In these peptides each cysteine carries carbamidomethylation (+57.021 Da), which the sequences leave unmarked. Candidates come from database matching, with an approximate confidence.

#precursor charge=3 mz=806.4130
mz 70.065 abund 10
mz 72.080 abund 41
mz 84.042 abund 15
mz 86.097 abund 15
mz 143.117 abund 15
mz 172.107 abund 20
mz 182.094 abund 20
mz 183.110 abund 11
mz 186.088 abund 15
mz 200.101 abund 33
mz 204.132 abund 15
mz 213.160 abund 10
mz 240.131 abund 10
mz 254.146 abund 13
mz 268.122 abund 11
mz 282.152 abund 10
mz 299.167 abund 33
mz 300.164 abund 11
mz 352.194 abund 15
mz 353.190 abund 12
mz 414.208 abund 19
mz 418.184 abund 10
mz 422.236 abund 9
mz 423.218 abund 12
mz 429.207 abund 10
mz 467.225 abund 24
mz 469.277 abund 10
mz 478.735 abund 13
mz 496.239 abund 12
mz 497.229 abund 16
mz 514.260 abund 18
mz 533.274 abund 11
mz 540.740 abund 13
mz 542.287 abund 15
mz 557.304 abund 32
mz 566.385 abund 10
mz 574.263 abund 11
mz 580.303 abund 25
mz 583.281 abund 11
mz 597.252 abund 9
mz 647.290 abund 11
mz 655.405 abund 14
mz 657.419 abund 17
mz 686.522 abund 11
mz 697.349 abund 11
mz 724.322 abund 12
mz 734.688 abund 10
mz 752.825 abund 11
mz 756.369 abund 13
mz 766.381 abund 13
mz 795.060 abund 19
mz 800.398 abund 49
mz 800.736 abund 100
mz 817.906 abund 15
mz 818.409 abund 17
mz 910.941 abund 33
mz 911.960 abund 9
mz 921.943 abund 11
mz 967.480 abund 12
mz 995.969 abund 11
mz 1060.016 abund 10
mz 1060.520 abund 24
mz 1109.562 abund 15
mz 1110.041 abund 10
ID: QAVANLWIEVEAHHFDPNAQK
Certainty: fairly confident
Also possible: nothing close
Formula: C109H161N31O32; Mass error: +10.2 ppm; Intensity explained: 57%; Backbone bonds with an ion: 8 of 20; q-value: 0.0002
Explained peaks: 70.065: Imm-P, 72.080: Imm-V, 86.097: Imm-L/I, 172.107: a2, 182.094: b2-H2O, 186.088: AN internal, 200.101: b2, 299.167: b3, 352.194: b4-H2O, 467.225: b5-NH3, 478.735: y8++, 557.304: y5, 574.263: y10-NH3++, 580.303: b6-NH3, 647.290: y11++, 766.381: b7-NH3, 800.398: prec-H2O+++, 800.736: prec-NH3+++, 817.906: y14++, 818.409: y14++ isotope, 910.941: y15++, 921.943: b16-H2O++, 967.480: y16++, 1060.016: y18++, 1060.520: y18++ isotope, 1109.562: y19++

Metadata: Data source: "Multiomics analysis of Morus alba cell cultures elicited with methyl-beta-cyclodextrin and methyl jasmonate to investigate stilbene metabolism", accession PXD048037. The sample was sourced from Morus alba. Conditions of this sample: material: suspension culture cells; extract: total protein, phenol extraction, tryptic digest; time: 72 h. Cleaved with trypsin. How were the spectra acquired? On 6550 iFunnel Q-TOF LC/MS, using CID.